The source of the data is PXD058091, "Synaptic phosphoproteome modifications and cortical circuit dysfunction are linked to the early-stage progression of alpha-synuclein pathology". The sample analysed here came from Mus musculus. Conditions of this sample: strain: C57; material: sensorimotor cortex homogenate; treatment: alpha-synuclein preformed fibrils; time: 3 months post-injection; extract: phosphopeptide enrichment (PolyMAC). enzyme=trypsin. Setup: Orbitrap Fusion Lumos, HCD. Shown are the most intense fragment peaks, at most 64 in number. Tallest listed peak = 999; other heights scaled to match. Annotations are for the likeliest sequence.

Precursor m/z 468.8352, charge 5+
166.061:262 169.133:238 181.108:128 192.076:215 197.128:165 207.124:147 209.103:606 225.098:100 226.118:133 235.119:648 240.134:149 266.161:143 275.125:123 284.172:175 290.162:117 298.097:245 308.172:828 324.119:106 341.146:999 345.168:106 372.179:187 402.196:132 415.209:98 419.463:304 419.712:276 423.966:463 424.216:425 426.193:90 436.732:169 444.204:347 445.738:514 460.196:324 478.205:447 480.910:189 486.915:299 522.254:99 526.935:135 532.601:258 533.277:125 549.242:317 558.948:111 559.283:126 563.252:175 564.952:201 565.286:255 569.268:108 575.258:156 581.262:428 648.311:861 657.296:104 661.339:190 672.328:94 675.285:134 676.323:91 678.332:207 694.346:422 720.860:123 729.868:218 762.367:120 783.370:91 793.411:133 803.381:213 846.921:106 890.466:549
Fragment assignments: 284.172 = y2 +HK; 444.204 = y3 +C[Carbamidomethyl]; 581.262 = y4 +H; 694.346 = y5 +I; 793.411 = y6 +V; 890.466 = y7 +P; 445.738 = y7^2; 661.339 = y11^2; 729.868 = y12^2 +H; 486.915 = y12^3; 532.601 = y13^3 +H; 846.921 = y14^2 +P; 564.952 = y14^3; 678.332 = y17^3 +PQD; 308.172 = b3 +VAH; 648.311 = b6 +PQD; 266.161 = y2-H2O; 426.193 = y3-H2O; 563.252 = y4-H2O; 720.860 = y12-H2O^2; 290.162 = b3-H2O; 341.146 = int PQD; 372.179 = int PHH; 478.205 = int HPQD; 575.258 = int PQDPH; 675.285 = int PHHSSE; 565.286 = y14^3 isotope
Proposed sequence: VAHPQDPHHSSEKPVIHC[Carbamidomethyl]HK
Confidence in the match: firm
Mods: carbamidomethylation on C18; Monoisotopic mass: 2339.1342 Da; Error: +2.3 ppm; Explained intensity: 53%; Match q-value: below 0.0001